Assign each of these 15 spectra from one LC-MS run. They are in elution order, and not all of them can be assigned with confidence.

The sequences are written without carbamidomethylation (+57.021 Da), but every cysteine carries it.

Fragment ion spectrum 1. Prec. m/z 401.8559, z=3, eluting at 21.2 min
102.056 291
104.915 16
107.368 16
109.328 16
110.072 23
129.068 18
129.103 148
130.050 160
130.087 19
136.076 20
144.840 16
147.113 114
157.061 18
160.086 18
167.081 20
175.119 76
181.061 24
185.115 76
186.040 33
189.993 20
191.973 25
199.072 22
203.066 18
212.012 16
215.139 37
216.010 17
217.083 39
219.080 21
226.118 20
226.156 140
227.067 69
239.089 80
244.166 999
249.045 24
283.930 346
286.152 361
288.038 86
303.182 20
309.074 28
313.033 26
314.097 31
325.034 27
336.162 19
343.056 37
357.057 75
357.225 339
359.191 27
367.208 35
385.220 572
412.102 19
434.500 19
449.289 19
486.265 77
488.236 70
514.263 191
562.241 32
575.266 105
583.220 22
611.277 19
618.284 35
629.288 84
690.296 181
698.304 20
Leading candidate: REVEN(deam)SEDPK (0.99)
Fragment annotation: y1 at 147.113 | y2 at 244.166 | y3 at 359.191 | y4 at 488.236 | y5 at 575.266 | y6 at 690.296 | b2 at 286.152 | b3 at 385.220 | b4 at 514.263 | b5 at 629.288 | y1-H2O at 129.103 | y1-NH3 at 130.087 | y2-H2O at 226.156 | b3-H2O at 367.208 | b5-H2O at 611.277 | a3 at 357.225 | a4 at 486.265 | internal-SE-H2O at 199.072 | internal-N(deam)S at 203.066 | internal-SE at 217.083 | imm E at 102.056

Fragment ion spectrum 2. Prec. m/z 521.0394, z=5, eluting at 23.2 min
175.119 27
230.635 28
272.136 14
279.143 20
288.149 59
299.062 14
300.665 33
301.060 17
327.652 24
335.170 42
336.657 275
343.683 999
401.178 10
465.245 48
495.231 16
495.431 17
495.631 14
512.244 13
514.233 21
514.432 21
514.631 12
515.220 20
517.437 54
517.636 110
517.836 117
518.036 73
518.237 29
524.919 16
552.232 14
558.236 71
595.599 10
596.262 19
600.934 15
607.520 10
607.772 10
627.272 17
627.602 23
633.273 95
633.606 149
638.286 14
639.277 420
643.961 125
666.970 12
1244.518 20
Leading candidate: ERDRDNQDREENDKDPERER (0.90)
Fragment annotation: y1 at 175.119 | y3++ at 230.635 | y5++ at 343.683 | y7++ at 465.245 | y12+++ at 524.919 | y15+++ at 643.961 | y19^5 at 495.231 | b3 at 401.178 | b4++ at 279.143 | b5++ at 336.657 | b8++ at 515.220 | b13+++ at 558.236 | b14+++ at 600.934 | b15+++ at 639.277 | y5-NH3++ at 335.170 | b5-H2O++ at 327.652 | p-H2O^5 at 517.437 | p-NH3^5 at 517.636 | internal-RD at 272.136 | internal-PERE at 512.244 | y19^5 M+1 at 495.431 | y19^5 M+2 at 495.631 | p-NH3^5 M+1 at 517.836 | p-NH3^5 M+2 at 518.036 | p-NH3^5 M+3 at 518.237

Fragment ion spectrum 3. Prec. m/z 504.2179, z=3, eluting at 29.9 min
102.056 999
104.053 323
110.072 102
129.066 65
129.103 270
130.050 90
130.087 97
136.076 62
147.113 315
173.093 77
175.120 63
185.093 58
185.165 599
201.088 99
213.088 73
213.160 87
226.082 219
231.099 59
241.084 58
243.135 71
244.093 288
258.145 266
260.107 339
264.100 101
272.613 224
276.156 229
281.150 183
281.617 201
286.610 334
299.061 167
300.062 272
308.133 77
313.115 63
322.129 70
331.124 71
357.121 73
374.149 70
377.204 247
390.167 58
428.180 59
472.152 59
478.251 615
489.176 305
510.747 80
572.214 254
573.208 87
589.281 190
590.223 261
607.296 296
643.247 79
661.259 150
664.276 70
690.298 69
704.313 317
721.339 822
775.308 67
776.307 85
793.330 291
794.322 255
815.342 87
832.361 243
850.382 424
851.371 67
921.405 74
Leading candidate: MQNDTAENETTEK (0.99)
Fragment annotation: y1 at 147.113 | y2 at 276.156 | y3 at 377.204 | y4 at 478.251 | y5 at 607.296 | y6 at 721.339 | y7 at 850.382 | y8 at 921.405 | y12++ at 690.298 | b2 at 260.107 | b3 at 374.149 | b4 at 489.176 | b5 at 590.223 | b6 at 661.259 | y1-H2O at 129.103 | y1-NH3 at 130.087 | y2-H2O at 258.145 | y5-H2O at 589.281 | y6-NH3 at 704.313 | y7-H2O at 832.361 | b3-NH3 at 357.121 | b4-NH3 at 472.152 | b5-H2O at 572.214 | b6-H2O at 643.247 | internal-TA at 173.093 | internal-AE at 201.088 | internal-ET-H2O at 213.088 | internal-EN-H2O at 226.082 | internal-ET at 231.099 | internal-EN at 244.093 | internal-NDT-H2O at 313.115 | internal-NDT at 331.124 | imm E at 102.056 | imm M at 104.053

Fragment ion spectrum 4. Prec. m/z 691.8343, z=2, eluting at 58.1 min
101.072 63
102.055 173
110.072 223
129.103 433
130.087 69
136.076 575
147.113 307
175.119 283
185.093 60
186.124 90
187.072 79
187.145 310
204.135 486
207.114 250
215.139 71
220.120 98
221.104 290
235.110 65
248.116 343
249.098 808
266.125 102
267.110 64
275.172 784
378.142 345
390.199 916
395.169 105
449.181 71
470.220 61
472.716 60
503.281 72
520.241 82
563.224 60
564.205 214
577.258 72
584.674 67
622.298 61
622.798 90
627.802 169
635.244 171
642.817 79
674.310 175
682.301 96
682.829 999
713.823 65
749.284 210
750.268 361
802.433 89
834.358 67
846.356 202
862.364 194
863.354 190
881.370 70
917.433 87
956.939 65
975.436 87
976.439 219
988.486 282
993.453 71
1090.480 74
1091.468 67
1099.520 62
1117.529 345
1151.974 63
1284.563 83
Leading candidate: QHEADADLIN(deam)AGK (0.99)
Fragment annotation: y1 at 147.113 | y2 at 204.135 | y3 at 275.172 | y4 at 390.199 | y5 at 503.281 | y8 at 802.433 | y10 at 988.486 | y11 at 1117.529 | y12++ at 627.802 | b2 at 266.125 | b3 at 395.169 | b9 at 993.453 | y1-H2O at 129.103 | y1-NH3 at 130.087 | y2-H2O at 186.124 | y11-H2O at 1099.520 | b2-H2O at 248.116 | b2-NH3 at 249.098 | b3-NH3 at 378.142 | b4-NH3 at 449.181 | b5-H2O at 563.224 | b5-NH3 at 564.205 | b6-NH3 at 635.244 | b7-H2O at 749.284 | b7-NH3 at 750.268 | b8-H2O at 862.364 | b8-NH3 at 863.354 | b9-NH3 at 976.439 | b10-H2O at 1090.480 | b10-NH3 at 1091.468 | a1 at 101.072 | p-H2O++ at 682.829 | internal-AD at 187.072 | internal-HE at 267.110 | imm E at 102.055 | imm H at 110.072

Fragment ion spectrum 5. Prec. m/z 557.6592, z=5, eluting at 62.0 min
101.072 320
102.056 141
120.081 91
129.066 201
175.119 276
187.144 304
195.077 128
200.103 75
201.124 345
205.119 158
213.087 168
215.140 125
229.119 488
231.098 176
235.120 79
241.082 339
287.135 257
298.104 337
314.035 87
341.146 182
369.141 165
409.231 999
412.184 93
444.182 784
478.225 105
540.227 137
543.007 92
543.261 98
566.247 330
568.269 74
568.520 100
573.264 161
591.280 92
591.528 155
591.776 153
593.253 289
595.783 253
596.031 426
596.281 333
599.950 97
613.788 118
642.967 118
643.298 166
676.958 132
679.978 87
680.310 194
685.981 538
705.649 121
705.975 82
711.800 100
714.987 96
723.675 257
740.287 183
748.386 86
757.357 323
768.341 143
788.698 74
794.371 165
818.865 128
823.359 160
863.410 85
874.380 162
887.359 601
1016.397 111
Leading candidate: EEGAQTLEEDRAQTPHEDGGPQPHR (0.90)
Fragment annotation: y1 at 175.119 | y3 at 409.231 | y3++ at 205.119 | y7 at 748.386 | y8 at 863.410 | y11++ at 613.788 | y16+++ at 599.950 | y17+++ at 642.967 | y18+++ at 685.981 | y19+++ at 723.675 | y20+++ at 757.357 | b2-H2O at 241.082 | b3-H2O at 298.104 | b4-H2O at 369.141 | a1 at 102.056 | a2 at 231.098 | imm Q at 101.072 | y17+++ M+1 at 643.298

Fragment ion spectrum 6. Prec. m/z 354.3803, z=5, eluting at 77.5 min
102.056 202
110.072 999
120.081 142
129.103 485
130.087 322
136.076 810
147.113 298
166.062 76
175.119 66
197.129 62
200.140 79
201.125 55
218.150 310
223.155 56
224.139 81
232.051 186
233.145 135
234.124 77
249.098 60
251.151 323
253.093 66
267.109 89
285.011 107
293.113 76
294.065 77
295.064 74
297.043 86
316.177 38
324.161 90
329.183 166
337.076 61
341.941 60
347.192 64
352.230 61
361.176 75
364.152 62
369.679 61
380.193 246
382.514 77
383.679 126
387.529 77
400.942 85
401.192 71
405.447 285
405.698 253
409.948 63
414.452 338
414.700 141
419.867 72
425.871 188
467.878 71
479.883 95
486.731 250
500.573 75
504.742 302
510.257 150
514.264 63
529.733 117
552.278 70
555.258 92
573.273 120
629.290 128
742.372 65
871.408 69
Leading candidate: LHELDREIDHYEAK (0.99)
Fragment annotation: y1 at 147.113 | y2 at 218.150 | y3 at 347.192 | y4 at 510.257 | y5++ at 324.161 | y9+++ at 387.529 | y10+++ at 425.871 | b2 at 251.151 | b3 at 380.193 | y1-H2O at 129.103 | y1-NH3 at 130.087 | y2-H2O at 200.140 | y2-NH3 at 201.125 | y3-H2O at 329.183 | b9-H2O++ at 552.278 | a2 at 223.155 | internal-HE-H2O at 249.098 | internal-DH at 253.093 | internal-HE at 267.109 | internal-YE at 293.113 | internal-YEA at 364.152 | internal-ELDR at 514.264 | imm E at 102.056 | imm H at 110.072 | imm Y at 136.076

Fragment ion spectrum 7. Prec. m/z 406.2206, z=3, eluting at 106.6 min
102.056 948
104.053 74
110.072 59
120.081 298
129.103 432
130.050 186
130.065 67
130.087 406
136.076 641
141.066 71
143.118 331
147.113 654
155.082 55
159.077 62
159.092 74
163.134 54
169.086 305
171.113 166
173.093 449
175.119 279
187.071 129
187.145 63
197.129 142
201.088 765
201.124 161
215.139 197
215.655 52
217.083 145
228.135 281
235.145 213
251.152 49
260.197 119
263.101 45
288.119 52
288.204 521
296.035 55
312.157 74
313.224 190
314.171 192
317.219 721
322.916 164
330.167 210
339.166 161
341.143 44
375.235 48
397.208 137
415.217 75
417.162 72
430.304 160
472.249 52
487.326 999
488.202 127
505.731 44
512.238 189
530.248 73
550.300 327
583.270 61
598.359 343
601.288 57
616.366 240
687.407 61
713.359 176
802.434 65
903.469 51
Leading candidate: AEITDAEGLGLK (0.99)
Fragment annotation: y1 at 147.113 | y2 at 260.197 | y3 at 317.219 | y4 at 430.304 | y4++ at 215.655 | y5 at 487.326 | y6 at 616.366 | y7 at 687.407 | y8 at 802.434 | b2 at 201.088 | b3 at 314.171 | b4 at 415.217 | b5 at 530.248 | b6 at 601.288 | y1-H2O at 129.103 | y1-NH3 at 130.087 | y6-H2O at 598.359 | b4-H2O at 397.208 | b5-H2O at 512.238 | b6-H2O at 583.270 | a2 at 173.093 | internal-GL-CO at 143.118 | internal-DA-CO at 159.077 | internal-GL at 171.113 | internal-DA at 187.071 | internal-IT-CO at 187.145 | internal-IT-H2O at 197.129 | internal-IT at 215.139 | internal-TD at 217.083 | internal-GLG at 228.135 | internal-TDA at 288.119 | internal-ITD-H2O at 312.157 | internal-ITD at 330.167 | internal-TDAE at 417.162 | imm E at 102.056

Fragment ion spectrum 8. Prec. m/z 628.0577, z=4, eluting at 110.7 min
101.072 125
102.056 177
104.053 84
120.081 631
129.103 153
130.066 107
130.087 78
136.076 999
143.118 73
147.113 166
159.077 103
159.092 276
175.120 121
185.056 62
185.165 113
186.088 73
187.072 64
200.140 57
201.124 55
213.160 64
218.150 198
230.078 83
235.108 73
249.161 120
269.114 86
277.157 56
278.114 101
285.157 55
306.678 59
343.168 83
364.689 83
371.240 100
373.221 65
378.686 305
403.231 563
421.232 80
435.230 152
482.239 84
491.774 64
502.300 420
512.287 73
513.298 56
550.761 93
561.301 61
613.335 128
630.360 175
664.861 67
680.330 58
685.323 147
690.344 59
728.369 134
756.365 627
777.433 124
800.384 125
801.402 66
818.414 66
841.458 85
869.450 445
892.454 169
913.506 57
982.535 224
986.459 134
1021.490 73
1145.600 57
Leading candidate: TSRPENAIIYNN(deam)NEDFQVGQAK (0.35) or TSRPENAIIYN(deam)NNEDFQVGQAK (0.30) or TSRPENAIIYNNN(deam)EDFQVGQAK (0.30) or TSRPENAIIYNNNEDFQVGQAK with an M+1 precursor (0.05)
Fragment annotation, assuming the first: y1 at 147.113 | y2 at 218.150 | y4 at 403.231 | y5 at 502.300 | y6 at 630.360 | y7 at 777.433 | y8 at 892.454 | y9 at 1021.490 | b6 at 685.323 | b6++ at 343.168 | b7 at 756.365 | b7++ at 378.686 | b8 at 869.450 | b8++ at 435.230 | b9 at 982.535 | b9++ at 491.774 | b10 at 1145.600 | y1-H2O at 129.103 | y1-NH3 at 130.087 | y2-H2O at 200.140 | y2-NH3 at 201.124 | y6-NH3 at 613.335 | a7 at 728.369 | a8 at 841.458 | internal-NA at 186.088 | internal-NN(deam) at 230.078 | internal-IY-CO at 249.161 | internal-IY at 277.157 | internal-YN at 278.114 | internal-QVG at 285.157 | imm Q at 101.072 | imm E at 102.056 | imm F at 120.081 | imm Y at 136.076

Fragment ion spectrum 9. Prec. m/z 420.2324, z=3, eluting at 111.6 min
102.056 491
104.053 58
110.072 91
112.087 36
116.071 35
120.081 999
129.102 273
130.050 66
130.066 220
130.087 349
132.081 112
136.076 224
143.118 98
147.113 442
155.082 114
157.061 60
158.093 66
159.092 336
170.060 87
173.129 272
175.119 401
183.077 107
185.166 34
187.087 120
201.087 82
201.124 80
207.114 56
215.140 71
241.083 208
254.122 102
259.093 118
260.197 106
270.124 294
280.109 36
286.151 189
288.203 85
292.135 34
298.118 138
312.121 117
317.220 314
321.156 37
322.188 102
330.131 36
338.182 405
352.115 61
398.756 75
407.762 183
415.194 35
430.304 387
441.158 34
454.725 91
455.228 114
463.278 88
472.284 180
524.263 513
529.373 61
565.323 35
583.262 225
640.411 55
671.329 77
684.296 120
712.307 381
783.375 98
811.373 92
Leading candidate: EWEREVLGIK (0.99)
Fragment annotation: y1 at 147.113 | y2 at 260.197 | y3 at 317.220 | y4 at 430.304 | y5 at 529.373 | y7++ at 407.762 | y8++ at 472.284 | y9++ at 565.323 | b6++ at 415.194 | y1-H2O at 129.102 | y1-NH3 at 130.087 | y6-H2O at 640.411 | y7-H2O++ at 398.756 | y8-H2O++ at 463.278 | b2-H2O at 298.118 | b4-H2O at 583.262 | b4-H2O++ at 292.135 | b5-H2O at 712.307 | b6-H2O at 811.373 | a1 at 102.056 | imm R-NH3 at 112.087 | imm W at 159.092

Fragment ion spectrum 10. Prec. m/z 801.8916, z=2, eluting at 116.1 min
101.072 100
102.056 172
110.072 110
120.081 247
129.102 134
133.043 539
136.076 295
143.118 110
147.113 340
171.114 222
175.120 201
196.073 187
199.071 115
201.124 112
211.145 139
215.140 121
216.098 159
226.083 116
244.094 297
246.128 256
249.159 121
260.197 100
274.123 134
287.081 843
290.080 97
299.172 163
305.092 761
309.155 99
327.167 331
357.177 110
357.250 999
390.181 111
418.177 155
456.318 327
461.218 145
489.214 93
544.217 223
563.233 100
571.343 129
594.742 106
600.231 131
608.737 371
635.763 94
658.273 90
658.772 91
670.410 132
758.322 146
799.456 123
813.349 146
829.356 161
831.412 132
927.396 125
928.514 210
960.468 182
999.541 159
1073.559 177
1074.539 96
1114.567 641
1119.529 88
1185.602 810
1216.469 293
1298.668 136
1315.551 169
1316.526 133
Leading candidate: GSCIAN(deam)AEEVDVPIK (0.99)
Fragment annotation: y1 at 147.113 | y2 at 260.197 | y3 at 357.250 | y4 at 456.318 | y5 at 571.343 | y6 at 670.410 | y7 at 799.456 | y9 at 999.541 | y10 at 1114.567 | y11 at 1185.602 | b3 at 305.092 | b4 at 418.177 | b5 at 489.214 | y1-H2O at 129.102 | b3-H2O at 287.081 | a4 at 390.181 | a5 at 461.218 | internal-PI at 211.145 | internal-CI-CO at 246.128 | internal-CI at 274.123 | imm E at 102.056 | imm C(cam) at 133.043

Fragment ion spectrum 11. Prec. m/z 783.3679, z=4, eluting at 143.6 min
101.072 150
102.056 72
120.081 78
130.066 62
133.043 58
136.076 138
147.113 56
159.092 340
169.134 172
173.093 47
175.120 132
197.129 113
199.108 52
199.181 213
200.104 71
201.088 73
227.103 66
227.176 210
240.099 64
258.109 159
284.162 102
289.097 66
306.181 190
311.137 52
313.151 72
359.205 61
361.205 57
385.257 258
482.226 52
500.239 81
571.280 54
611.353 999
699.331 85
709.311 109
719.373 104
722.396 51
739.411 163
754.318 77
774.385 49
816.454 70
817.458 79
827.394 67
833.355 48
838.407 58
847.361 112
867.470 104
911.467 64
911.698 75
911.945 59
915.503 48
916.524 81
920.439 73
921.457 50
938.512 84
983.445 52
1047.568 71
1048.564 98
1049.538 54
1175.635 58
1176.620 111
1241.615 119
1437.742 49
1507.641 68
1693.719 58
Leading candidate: LLVSCHSDGSYCQWPVSSEAQQPEPLR (0.90)
Fragment annotation: y1 at 175.120 | y3 at 385.257 | y5 at 611.353 | y5++ at 306.181 | y6 at 739.411 | y7 at 867.470 | y8 at 938.512 | y11 at 1241.615 | y13 at 1437.742 | y13++ at 719.373 | b2 at 227.176 | b13 at 1507.641 | b13++ at 754.318 | b14 at 1693.719 | b14++ at 847.361 | y6-H2O++ at 361.205 | y9-H2O at 1049.538 | a2 at 199.181 | internal-PV-CO at 169.134 | internal-EA-CO at 173.093 | internal-PV at 197.129 | internal-PE-CO at 199.108 | internal-AQ at 200.104 | internal-EA at 201.088 | internal-PE at 227.103 | internal-PVS at 284.162 | internal-CQ at 289.097 | internal-PVSSE at 500.239 | imm Q at 101.072 | imm E at 102.056 | imm C(cam) at 133.043 | imm Y at 136.076 | imm W at 159.092

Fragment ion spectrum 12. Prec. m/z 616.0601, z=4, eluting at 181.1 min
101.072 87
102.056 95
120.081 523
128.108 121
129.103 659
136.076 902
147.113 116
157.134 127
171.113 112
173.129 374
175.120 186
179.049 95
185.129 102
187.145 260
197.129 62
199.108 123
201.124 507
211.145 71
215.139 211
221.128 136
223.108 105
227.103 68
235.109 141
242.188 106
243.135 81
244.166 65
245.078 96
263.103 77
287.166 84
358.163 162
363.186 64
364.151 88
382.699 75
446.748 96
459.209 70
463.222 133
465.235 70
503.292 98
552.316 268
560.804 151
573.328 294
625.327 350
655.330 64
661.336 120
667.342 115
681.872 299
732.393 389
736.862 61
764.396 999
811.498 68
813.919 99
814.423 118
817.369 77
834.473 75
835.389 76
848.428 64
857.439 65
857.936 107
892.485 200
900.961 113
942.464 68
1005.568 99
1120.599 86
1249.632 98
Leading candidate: VTFDPTSSYTLEDLKPDTLYR (0.99)
Fragment annotation: y1 at 175.120 | y4 at 552.316 | y5 at 667.342 | y6 at 764.396 | y6++ at 382.699 | y7 at 892.485 | y7++ at 446.748 | y8 at 1005.568 | y8++ at 503.292 | y9 at 1120.599 | y9++ at 560.804 | y10 at 1249.632 | y10++ at 625.327 | y11++ at 681.872 | y12++ at 732.393 | y13++ at 813.919 | y14++ at 857.439 | y15++ at 900.961 | b2 at 201.124 | b4 at 463.222 | b8 at 835.389 | y14-H2O++ at 848.428 | y16-H2O++ at 942.464 | b8-H2O at 817.369 | a2 at 173.129 | internal-PT-CO at 171.113 | internal-TL-CO at 187.145 | internal-TL-H2O at 197.129 | internal-PT at 199.108 | internal-TL at 215.139 | internal-FD-CO at 235.109 | internal-LK at 242.188 | internal-LE at 243.135 | internal-ED at 245.078 | internal-FD at 263.103 | internal-LED at 358.163 | internal-TFD at 364.151 | internal-TLED at 459.209 | internal-SYTL at 465.235 | imm E at 102.056 | imm F at 120.081 | imm Y at 136.076 | y13++ M+1 at 814.423 | y14++ M+1 at 857.936

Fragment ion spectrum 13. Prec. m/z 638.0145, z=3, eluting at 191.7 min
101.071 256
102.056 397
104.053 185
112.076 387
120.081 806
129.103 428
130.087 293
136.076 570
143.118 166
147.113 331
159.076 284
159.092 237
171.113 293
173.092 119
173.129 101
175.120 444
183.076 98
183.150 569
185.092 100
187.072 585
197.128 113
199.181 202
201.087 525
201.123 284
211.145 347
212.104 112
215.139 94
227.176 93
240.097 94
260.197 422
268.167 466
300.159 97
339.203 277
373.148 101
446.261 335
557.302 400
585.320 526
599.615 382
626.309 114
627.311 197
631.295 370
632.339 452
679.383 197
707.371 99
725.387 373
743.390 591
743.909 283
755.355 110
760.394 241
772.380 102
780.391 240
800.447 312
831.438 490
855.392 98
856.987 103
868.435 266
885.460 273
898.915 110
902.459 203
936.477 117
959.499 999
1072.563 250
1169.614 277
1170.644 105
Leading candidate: LGLDGTSVPLGAAQWGELK (0.99)
Fragment annotation: y1 at 147.113 | y2 at 260.197 | y4 at 446.261 | y5 at 632.339 | y6 at 760.394 | y7 at 831.438 | y8 at 902.459 | y9 at 959.499 | y10 at 1072.563 | y11 at 1169.614 | y11++ at 585.320 | b2 at 171.113 | b6 at 557.302 | b8 at 743.390 | y1-H2O at 129.103 | y1-NH3 at 130.087 | y8-NH3 at 885.460 | b7-H2O at 626.309 | b8-H2O at 725.387 | a2 at 143.118 | internal-PLG at 268.167 | internal-PLGA at 339.203 | internal-WGE at 373.148 | imm Q at 101.071 | imm E at 102.056 | imm W at 159.092

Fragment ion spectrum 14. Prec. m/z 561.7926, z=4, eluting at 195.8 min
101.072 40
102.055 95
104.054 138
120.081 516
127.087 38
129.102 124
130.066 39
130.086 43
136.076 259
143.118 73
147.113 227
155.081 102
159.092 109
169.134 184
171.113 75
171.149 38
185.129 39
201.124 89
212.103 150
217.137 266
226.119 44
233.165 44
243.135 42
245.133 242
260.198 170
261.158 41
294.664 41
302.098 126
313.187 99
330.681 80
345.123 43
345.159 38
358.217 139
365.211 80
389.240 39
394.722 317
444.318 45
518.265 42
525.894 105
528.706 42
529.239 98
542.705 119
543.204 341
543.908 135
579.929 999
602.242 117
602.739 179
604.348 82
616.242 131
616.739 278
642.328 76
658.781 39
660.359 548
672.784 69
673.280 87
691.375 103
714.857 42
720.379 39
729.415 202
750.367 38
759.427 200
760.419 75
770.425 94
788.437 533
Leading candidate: IMLFTGGPPTQGPGMVVGDELK (0.90)
Fragment annotation: y1 at 147.113 | y2 at 260.198 | y3 at 389.240 | y6 at 660.359 | y6++ at 330.681 | y7 at 759.427 | b2 at 245.133 | b3 at 358.217 | b7 at 720.379 | y1-H2O at 129.102 | y1-NH3 at 130.086 | a2 at 217.137 | internal-GGP at 212.103 | internal-GDE at 302.098 | imm Q at 101.072 | imm E at 102.055 | imm M at 104.054 | imm F at 120.081

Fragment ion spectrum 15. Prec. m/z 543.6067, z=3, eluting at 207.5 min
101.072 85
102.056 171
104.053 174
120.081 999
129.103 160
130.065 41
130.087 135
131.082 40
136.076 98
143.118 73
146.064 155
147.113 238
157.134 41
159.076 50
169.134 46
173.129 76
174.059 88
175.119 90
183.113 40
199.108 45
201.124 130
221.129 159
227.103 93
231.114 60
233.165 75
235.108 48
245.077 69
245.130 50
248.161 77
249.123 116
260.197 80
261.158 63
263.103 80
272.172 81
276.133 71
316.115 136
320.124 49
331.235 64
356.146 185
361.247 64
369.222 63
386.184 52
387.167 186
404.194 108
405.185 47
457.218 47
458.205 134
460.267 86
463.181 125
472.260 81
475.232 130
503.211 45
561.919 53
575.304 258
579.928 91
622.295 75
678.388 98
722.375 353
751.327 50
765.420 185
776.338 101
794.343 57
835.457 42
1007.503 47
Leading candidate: QFQAFGDLFDEAIK (0.99)
Fragment annotation: y1 at 147.113 | y2 at 260.197 | y3 at 331.235 | y5 at 575.304 | y6 at 722.375 | y7 at 835.457 | y9 at 1007.503 | b2 at 276.133 | b3 at 404.194 | b4 at 475.232 | b5 at 622.295 | b7 at 794.343 | y1-H2O at 129.103 | y1-NH3 at 130.087 | b3-H2O at 386.184 | b3-NH3 at 387.167 | b4-H2O at 457.218 | b4-NH3 at 458.205 | b7-H2O at 776.338 | a1 at 101.072 | internal-LF-CO at 233.165 | internal-FD-CO at 235.108 | internal-DE at 245.077 | internal-LF at 261.158 | internal-FD at 263.103 | internal-DEA at 316.115 | internal-FGD at 320.124 | internal-FDEA at 463.181 | imm E at 102.056 | imm F at 120.081

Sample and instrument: The sample derives from Homo sapiens. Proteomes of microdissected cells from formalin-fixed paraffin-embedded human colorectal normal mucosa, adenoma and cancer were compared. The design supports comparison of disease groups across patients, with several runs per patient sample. Sample conditions: material: colorectal tissue, microdissected cells (FFPE); clinical group: adenoma. Protease for the digest: trypsin. Acquired with HCD fragmentation.